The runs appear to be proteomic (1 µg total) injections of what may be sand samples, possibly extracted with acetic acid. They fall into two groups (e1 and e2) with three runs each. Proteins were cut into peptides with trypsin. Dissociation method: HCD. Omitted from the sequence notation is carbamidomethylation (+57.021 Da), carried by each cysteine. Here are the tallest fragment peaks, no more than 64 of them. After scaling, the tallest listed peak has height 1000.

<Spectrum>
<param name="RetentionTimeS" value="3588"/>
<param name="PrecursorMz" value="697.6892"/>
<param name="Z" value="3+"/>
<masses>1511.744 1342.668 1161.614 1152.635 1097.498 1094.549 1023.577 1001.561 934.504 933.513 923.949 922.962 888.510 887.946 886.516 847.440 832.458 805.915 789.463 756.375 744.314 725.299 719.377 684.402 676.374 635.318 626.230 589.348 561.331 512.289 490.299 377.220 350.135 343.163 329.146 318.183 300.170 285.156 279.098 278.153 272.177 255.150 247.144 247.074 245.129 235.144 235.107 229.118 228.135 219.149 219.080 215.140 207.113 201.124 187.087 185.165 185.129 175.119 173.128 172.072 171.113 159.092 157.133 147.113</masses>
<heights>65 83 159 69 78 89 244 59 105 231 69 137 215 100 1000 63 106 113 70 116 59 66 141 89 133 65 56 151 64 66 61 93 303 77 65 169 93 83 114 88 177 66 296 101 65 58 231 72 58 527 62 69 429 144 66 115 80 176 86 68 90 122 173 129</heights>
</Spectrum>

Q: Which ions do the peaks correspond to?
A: y(1) (175.119); a(2) (219.149); b(2) (247.144); b(3)-H2O (300.170); b(3) (318.183); int VND (329.146); y(9)(2+) (512.289); y(5) (589.348); y(6) (676.374); y(13)(2+) (756.375); y(7) (789.463); y(14)(2+) (805.915); y(8) (886.516); y(16)(2+) (922.962); y(9) (1023.577); y(13) (1511.744)

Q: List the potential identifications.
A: VFAYVNDMQHPLSPFAVR, probability 0.99
Further peaks fit a co-eluting peptide: AYDLTLDNIVMK, charge 2, m/z 698.37; its peaks: y(1) (147.113); b(2) (235.107); y(2) (278.153); b(3) (350.135); y(3) (377.220); y(6) (719.377); y(7) (832.458); y(8) (933.513); y(10) (1161.614)